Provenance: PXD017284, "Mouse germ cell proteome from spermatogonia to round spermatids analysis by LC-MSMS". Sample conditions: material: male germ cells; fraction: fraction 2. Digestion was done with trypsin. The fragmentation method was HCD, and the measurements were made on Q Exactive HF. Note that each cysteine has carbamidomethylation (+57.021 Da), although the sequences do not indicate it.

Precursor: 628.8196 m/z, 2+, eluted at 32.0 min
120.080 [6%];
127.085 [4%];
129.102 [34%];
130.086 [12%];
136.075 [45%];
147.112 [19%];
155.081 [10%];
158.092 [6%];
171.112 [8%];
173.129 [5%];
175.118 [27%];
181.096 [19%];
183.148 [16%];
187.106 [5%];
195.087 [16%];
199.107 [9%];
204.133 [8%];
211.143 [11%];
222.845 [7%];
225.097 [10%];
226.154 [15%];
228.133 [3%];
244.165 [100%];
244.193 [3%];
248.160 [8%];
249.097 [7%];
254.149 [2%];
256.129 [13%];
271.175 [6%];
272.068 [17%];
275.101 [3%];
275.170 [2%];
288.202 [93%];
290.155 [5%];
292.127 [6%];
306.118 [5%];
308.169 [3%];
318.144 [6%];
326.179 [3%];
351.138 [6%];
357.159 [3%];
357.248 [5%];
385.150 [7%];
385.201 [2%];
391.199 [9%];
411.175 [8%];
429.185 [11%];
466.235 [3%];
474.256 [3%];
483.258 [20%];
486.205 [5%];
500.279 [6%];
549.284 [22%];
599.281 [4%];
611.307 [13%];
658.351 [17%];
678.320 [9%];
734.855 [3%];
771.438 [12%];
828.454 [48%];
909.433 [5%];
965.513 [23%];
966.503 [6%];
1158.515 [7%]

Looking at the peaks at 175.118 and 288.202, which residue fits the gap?
Spacing 113.084 -> leucine or isoleucine (L/I), residue mass 113.084.

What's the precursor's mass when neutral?
1255.625 Da = 2 × (m/z − 1.00728).

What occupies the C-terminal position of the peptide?
R = arginine.

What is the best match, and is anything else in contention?
YQHGLGTPDLR
Est. probability: 99%

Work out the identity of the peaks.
{"136.075": "imm. Y", "158.092": "y(1)-NH3", "171.112": "internal-GL", "175.118": "y(1)", "181.096": "internal-TP-H2O", "195.087": "internal-HG", "199.107": "internal-TP", "228.133": "internal-GLG", "256.129": "internal-GTP", "271.175": "y(2)-NH3", "275.101": "b(2)-NH3", "288.202": "y(2)", "292.127": "b(2)", "308.169": "internal-HGL", "411.175": "b(3)-H2O", "429.185": "b(3)", "474.256": "y(9)-H2O(2+)", "483.258": "y(9)(2+)", "486.205": "b(4)", "500.279": "y(4)", "658.351": "y(6)", "771.438": "y(7)", "828.454": "y(8)", "965.513": "y(9)"}

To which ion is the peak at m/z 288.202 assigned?
The identity of the m/z 288.202 peak is y(2): the last 2 residues (LR), charge 1+.

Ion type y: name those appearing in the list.
y1, y2, y4, y6, y7, y8 and y9.